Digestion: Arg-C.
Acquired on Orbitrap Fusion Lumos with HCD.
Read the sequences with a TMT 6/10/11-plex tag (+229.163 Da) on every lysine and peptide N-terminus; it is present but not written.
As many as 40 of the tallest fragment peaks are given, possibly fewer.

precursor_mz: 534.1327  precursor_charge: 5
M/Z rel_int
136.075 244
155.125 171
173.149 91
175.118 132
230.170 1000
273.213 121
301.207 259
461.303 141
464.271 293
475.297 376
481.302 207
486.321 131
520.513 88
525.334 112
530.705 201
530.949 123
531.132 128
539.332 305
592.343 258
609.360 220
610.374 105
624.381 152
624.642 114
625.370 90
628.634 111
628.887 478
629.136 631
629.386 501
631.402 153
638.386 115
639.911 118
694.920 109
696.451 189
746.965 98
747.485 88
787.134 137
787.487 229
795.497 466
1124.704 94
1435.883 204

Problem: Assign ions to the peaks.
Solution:
cleaved tag 230.170
y9(2+) 795.497
b4(2+) 475.297
b5(2+) 539.332
b2 464.271
b1 301.207
imm Y 136.075
y7(2+) 696.451
y6-17(2+) 631.402
y1 175.118
a1 273.213
y6(2+) 639.911
b7(2+) 638.386
b8(2+) 694.920
y8(2+) 746.965

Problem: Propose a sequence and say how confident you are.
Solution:
- AYQKQPTIFQNKKR, 99%

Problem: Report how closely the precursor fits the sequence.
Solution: The error is +2.5 ppm relative to the theoretical m/z of 534.1313.

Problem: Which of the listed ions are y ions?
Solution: y1, y6, y7, y8 and y9.